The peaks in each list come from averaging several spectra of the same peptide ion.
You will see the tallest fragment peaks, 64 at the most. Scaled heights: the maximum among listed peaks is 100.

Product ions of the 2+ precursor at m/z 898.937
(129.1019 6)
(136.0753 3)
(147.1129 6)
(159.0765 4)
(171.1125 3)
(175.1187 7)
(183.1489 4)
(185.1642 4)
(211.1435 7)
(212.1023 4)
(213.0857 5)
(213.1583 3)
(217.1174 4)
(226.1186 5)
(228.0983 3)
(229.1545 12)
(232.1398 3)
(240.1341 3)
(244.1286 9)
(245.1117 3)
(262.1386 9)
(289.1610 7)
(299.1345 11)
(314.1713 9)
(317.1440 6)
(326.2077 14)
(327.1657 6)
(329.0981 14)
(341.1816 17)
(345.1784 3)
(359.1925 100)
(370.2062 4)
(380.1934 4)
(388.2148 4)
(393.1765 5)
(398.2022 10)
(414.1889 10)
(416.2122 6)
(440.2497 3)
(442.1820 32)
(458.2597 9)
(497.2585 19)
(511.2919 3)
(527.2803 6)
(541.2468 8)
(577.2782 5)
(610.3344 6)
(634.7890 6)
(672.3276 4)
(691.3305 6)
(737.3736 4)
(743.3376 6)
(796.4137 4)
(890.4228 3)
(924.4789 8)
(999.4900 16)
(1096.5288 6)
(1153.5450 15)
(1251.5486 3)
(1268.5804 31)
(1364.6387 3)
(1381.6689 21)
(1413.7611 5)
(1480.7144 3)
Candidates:
  ASGTVLN[Deamidated]GGDQWIHAGGR - almost certain, 99%
Modified residues: deamidation on N7
Chemical formula: C76H117N25O26
Calculated mass: 1795.8602 Da
Intensity explained: 36%
Bond coverage: 13 of 17
Order taken from the database: A1-S2, G3-T4, G9-D10, H14-A15
Peak identities:
y12 1268.5804
y13 1381.6689
y5 497.2585
y11 1153.5450
b4-H2O 299.1345
b5-H2O 398.2022
y8 924.4789
y3 289.1610
y1 175.1187
y6 610.3344
b4 317.1440
b5 416.2122
y10 1096.5288
y12++ 634.7890
y13++ 691.3305
y11++ 577.2782
y7 796.4137
b2 159.0765
a5 388.2148
y14 1480.7144
y2 232.1398
precursor-NH3++ 890.4228
b6-H2O 511.2919
SGTV internal 345.1784
y12-NH3 1251.5486
y13-NH3 1364.6387

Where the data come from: The sample was taken from Escherichia coli. Peptides were fragmented with HCD.